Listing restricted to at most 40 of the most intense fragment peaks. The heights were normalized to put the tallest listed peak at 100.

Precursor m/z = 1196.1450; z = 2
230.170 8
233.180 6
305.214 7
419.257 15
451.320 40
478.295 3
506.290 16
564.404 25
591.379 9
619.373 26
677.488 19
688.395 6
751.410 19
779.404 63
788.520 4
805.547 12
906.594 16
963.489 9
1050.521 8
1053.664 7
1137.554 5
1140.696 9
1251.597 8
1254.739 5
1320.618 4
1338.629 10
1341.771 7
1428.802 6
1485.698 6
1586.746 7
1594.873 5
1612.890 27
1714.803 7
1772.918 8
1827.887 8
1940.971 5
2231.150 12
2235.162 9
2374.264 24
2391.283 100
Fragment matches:
y1 +K(tmtpro) 451.320
y2 +L 564.404
y3 +L 677.488
y4 +Q 805.547
y5 +T 906.594
y6 +F 1053.664
y7 +S 1140.696
y8 +N 1254.739
y9 +S 1341.771
y10 +S 1428.802
y12 +PS 1612.890
y13 +C(cam) 1772.918
b1 +(tmtpro)-N 419.257
b2 +S 506.290
b3 +L 619.373
b4 +C(cam) 779.404
b6 +PS 963.489
b7 +S 1050.521
b8 +S 1137.554
b9 +N 1251.597
b10 +S 1338.629
b11 +F 1485.698
b12 +T 1586.746
b13 +Q 1714.803
b14 +L 1827.887
b15 +L 1940.971
y4-17 788.520
y12-18 1594.873
b10-18 1320.618
a2 478.295
a3 591.379
a4 751.410
precursor 2391.283
intact tag 305.214
Top hit: (tmtpro)-NSLC(cam)PSSSNSFTQLLK(tmtpro)
Probability: 99%
Theoretical neutral mass: 2390.2761 Da
Explained intensity: 89%
Bonds covered: 14 of 15
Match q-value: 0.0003
Order not fixed by the main ion series: P5-S6

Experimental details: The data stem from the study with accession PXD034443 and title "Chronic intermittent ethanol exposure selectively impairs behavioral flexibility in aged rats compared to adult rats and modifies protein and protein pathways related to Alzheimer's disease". The sample was obtained from Rattus norvegicus. Sample conditions: material: hippocampus; time: aged (70 weeks old at start); tmt mix: ethanol gavage and water gavage rats; fraction: 13. Digested with trypsin. Analysis was carried out on Q Exactive HF.